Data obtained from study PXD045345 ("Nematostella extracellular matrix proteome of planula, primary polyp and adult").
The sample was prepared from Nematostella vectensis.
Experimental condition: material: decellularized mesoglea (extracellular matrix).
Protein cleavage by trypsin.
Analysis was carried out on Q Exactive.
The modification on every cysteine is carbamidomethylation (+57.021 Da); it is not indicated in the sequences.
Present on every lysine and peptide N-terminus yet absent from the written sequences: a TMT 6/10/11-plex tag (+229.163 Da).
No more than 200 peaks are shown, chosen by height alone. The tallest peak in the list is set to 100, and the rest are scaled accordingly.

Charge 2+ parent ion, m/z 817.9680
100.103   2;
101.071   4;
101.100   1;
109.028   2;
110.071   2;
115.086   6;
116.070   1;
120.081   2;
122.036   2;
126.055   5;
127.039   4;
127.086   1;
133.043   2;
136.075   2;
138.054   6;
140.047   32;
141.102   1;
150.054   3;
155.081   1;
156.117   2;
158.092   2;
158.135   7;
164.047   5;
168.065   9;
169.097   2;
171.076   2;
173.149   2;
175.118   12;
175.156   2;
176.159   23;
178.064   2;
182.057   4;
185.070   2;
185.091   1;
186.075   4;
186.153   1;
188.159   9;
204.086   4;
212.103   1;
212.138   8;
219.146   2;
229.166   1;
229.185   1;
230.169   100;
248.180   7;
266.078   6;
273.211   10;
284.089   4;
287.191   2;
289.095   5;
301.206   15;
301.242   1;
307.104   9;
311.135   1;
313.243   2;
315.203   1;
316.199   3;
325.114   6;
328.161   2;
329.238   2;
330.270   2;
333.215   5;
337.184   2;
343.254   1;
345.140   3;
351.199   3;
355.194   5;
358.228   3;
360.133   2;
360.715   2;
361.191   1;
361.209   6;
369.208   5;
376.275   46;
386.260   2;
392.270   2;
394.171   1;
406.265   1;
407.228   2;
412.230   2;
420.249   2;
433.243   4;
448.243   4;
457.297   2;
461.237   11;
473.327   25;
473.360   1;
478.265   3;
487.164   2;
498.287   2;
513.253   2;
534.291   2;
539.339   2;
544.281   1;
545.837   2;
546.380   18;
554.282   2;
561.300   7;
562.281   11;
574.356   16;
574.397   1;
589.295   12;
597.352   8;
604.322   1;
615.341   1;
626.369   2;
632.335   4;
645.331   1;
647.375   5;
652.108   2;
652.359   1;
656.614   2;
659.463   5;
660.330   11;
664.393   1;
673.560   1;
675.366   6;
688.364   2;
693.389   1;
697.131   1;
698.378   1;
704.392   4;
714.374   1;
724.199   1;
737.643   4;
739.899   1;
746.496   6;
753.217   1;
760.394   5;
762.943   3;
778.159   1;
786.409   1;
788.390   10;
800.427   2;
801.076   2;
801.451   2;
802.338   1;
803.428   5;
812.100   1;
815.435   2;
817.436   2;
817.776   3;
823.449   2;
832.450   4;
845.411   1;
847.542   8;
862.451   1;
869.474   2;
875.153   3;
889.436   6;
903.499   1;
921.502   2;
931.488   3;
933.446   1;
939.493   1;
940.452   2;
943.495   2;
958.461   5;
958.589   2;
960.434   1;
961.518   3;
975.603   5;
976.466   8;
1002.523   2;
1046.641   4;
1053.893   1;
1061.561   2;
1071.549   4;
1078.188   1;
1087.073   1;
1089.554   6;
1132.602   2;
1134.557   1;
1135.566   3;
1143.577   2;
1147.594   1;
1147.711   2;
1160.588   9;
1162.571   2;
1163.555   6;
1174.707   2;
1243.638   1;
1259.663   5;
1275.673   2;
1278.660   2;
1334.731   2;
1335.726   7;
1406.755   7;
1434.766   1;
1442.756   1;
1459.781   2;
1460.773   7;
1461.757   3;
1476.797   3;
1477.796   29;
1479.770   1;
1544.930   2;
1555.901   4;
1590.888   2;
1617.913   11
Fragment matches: y1 (376.275), y3 (546.380), y4 (659.463), y5 (746.496), y6 (847.542), y7 (975.603), y8 (1046.641), y10 (1334.731), b1 (301.206), b2 (461.237), b3 (589.295), b4 (660.330), b5 (788.390), b6 (889.436), b7 (976.466), b8 (1089.554), b9 (1160.588), b10 (1259.663), b7-18 (958.461), b8-18 (1071.549), a1 (273.211), a2 (433.243), a3 (561.300), a4 (632.335), a5 (760.394), a8 (1061.561), a9 (1132.602), internal QAQ (328.161), internal CQA (360.133), Imm-Q (101.071), Imm-C(cam) (133.043), whole tag (230.169)
Peptide matches: {"ACQAQTSIAVK": "99%"}
Theoretical neutral mass: 1633.9227 Da | Intensity explained: 37% | From protein: Kazal-like domain-containing protein (NEMVEDRAFT_v1g56333, A7S7E4) | Location: 139-149 | Species: Nematostella vectensis | Order not shown by the fragments: none